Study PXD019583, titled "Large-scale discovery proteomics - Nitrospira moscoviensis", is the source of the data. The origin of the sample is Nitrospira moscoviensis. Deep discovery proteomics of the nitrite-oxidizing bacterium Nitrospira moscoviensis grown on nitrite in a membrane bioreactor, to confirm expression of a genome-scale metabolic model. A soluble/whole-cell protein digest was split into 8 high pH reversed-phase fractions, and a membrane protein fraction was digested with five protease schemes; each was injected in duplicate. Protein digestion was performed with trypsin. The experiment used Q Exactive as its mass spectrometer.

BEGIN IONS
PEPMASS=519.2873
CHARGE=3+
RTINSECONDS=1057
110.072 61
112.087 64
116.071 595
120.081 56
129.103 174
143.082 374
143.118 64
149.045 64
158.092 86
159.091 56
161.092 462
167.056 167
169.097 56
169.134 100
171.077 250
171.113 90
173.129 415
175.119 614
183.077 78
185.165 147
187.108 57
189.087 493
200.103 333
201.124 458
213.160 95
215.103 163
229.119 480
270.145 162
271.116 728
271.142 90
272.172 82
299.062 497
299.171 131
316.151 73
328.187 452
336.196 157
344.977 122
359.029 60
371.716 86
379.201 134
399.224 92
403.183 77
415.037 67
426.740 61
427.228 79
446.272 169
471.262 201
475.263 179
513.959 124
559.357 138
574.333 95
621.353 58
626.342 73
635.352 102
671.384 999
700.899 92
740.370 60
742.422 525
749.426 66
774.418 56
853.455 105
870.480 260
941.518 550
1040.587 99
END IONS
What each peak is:
imm R-NH3 112.087
internal VA-CO 143.118
y1-NH3 158.092
a2 161.092
internal AP 169.097
b2-H2O 171.077
internal VA 171.113
internal TV-CO 173.129
y1 175.119
internal LV-CO 185.165
internal VD-CO 187.108
b2 189.087
internal AQ 200.103
internal TV 201.124
internal LV 213.160
internal VD 215.103
internal DL 229.119
b3-H2O 270.145
internal AQA 271.142
internal VAQ 299.171
internal TVD 316.151
internal VDL 328.187
y6++ 336.196
y7++ 371.716
internal DLVA 399.224
b4 403.183
y8-H2O++ 426.740
y8-NH3++ 427.228
y9++ 471.262
y4 475.263
y5 574.333
y12-NH3++ 626.342
y6 671.384
y7 742.422
y8-NH3 853.455
y8 870.480
y9 941.518
y10 1040.587
Top hit: STVDLVAQAPVGKDR (high)
Modified residues: none
Formula: C66H114N20O23
Intensity explained: 67%
Bond coverage: 10 of 14
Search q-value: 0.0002
From protein: DUF4398 domain-containing protein (NITMOv2_0279, A0A0K2G6Y9)
Residues: 124-138
Observed mass: 1554.840 Da